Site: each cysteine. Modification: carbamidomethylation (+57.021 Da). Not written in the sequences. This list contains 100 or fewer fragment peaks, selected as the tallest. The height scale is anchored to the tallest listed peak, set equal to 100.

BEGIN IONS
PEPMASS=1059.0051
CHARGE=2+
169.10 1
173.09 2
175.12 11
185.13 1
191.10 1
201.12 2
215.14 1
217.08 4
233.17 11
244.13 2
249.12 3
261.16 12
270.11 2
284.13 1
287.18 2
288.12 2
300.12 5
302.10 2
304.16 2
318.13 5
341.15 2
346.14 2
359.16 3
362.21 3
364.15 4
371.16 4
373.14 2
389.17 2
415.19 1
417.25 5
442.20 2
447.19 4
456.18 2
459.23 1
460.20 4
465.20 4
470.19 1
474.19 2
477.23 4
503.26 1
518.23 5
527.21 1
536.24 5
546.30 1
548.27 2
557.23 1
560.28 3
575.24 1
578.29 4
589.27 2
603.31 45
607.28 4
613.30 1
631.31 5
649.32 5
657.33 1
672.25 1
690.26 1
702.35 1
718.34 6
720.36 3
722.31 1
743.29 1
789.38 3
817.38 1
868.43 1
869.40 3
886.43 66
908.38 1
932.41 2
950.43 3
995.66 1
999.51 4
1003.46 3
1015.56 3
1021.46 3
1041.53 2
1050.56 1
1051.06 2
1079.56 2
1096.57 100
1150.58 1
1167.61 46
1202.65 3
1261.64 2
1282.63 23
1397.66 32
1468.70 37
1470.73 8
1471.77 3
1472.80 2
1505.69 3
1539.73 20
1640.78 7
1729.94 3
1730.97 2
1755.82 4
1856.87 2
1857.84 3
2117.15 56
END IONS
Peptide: IFTDTAADDAPLPADGELER
ID confidence: very high, 99%
Molecular formula: C91H141N23O35
Share of listed intensity explained: 78%
Cleavages seen: 18 of 19
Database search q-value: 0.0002
Protein: Ubiquinone biosynthesis O-methyltransferase (ubiG5, A0ABY3Z7X6)
Position in protein: 188-207
Organism: Streptomyces rimosus
Precursor neutral mass: 2115.996 Da
Residues whose order the peaks leave open: I1-F2
Annotation:
169.10,int(AP)
173.09,int(TA)
175.12,y1+
217.08,int(TD)
233.17,a2+
244.13,int(TAA)
249.12,int(FT)
261.16,b2+
270.11,int(DTA-H2O)
284.13,int(DAP)
288.12,int(DTA)
300.12,int(TDT-H2O)
302.10,int(ADD)
304.16,y2+
318.13,int(TDT)
341.15,int(PADG)
346.14,int(FTD-H2O)
359.16,int(DTAA)
362.21,b3+
364.15,int(FTD)
373.14,int(AADD)
389.17,int(TDTA)
415.19,int(DGEL)
417.25,y3+
459.23,b4-H2O+
465.20,int(FTDT)
470.19,int(PADGE)
477.23,b4+
546.30,y4+
560.28,b5-H2O+
578.29,b5+
603.31,y5+
631.31,b6-H2O+
649.32,b6+
702.35,b7-H2O+
718.34,y6+
720.36,b7+
789.38,y7+
817.38,b8-H2O+
868.43,y8-H2O+
869.40,y8-NH3+
886.43,y8+
932.41,b9-H2O+
950.43,b9+
999.51,y9+
1021.46,b10+
1096.57,y10+
1150.58,y11-NH3+
1167.61,y11+
1282.63,y12+
1397.66,y13+
1468.70,y14+
1539.73,y15+
1640.78,y16+
1755.82,y17+
1856.87,y18+

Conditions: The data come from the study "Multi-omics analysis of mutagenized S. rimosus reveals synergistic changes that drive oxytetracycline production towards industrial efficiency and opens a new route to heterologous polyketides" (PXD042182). Organism: Streptomyces rimosus subsp. rimosus. The sample: material: cells. Peptides were generated by digestion with trypsin. The instrument used was Q Exactive HF. Fragment m/z values are singly charged equivalents where a charge could be assigned, and as recorded otherwise.